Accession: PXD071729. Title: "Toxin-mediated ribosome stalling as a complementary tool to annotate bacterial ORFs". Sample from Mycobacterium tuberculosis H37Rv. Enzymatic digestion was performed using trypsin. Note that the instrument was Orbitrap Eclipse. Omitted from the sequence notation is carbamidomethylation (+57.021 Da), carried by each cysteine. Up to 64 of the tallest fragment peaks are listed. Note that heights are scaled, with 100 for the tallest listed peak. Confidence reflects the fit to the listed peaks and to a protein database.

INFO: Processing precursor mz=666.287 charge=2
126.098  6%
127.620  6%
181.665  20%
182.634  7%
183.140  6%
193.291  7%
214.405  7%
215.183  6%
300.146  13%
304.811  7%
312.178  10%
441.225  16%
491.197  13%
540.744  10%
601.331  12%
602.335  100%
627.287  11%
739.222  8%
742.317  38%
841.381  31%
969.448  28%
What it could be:
* M[+15.9949]SQQVDADEHR, 0.99
Modifications: oxidation on M1
Molecular formula: C51H82N18O22S
Monoisotopic mass: 1330.5572 Da
Intensity explained: 43%
Cleavages seen: 6 of 10
Organism: Mycobacterium tuberculosis
Neutral mass: 1330.559 Da
Residues the ladder does not order: M1-Q3, A7-D8, H10-R11
Explained peaks:
y2 +HR: 312.178
y3 +E: 441.225
y5 +AD: 627.287
y6 +D: 742.317
y7 +V: 841.381
y8 +Q: 969.448
b4: 491.197
y9-NH3²⁺: 540.744